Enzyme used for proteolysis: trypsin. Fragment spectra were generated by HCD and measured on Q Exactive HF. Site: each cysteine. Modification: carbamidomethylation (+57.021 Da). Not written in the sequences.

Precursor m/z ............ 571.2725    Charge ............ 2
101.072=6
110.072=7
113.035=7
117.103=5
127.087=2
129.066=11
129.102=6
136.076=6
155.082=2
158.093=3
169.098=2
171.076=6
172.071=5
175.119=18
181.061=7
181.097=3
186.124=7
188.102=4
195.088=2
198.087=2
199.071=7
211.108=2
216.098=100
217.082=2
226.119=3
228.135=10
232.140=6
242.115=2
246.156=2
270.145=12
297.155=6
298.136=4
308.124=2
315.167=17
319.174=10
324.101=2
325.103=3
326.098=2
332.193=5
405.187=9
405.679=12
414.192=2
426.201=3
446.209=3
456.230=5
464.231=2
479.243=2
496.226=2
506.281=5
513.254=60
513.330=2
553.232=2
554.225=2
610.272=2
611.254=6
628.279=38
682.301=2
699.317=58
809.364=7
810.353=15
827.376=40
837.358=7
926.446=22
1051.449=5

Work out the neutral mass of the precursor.
1140.530 Da, obtained as 2 × (m/z − 1.00728).

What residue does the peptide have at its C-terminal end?
R = arginine.

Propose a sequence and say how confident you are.
TNVQADGHSGR
How sure: 99%

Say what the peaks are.
imm(Q) at 101.072 | imm(H) at 110.072 | y1-17 at 158.093 | y1 at 175.119 | a2 at 188.102 | internal-GH at 195.088 | b2-18 at 198.087 | b2-17 at 199.071 | b2 at 216.098 | internal-VQ at 228.135 | y2 at 232.140 | b3-18 at 297.155 | b3-17 at 298.136 | b3 at 315.167 | y3 at 319.174 | y8-18^2+ at 405.187 | y8-17^2+ at 405.679 | y8^2+ at 414.192 | b4-17 at 426.201 | y4 at 456.230 | y5-17 at 496.226 | y5 at 513.254 | y6-18 at 610.272 | y6-17 at 611.254 | y6 at 628.279 | y7 at 699.317 | y8-18 at 809.364 | y8-17 at 810.353 | y8 at 827.376 | y9 at 926.446

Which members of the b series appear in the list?
b2 and b3.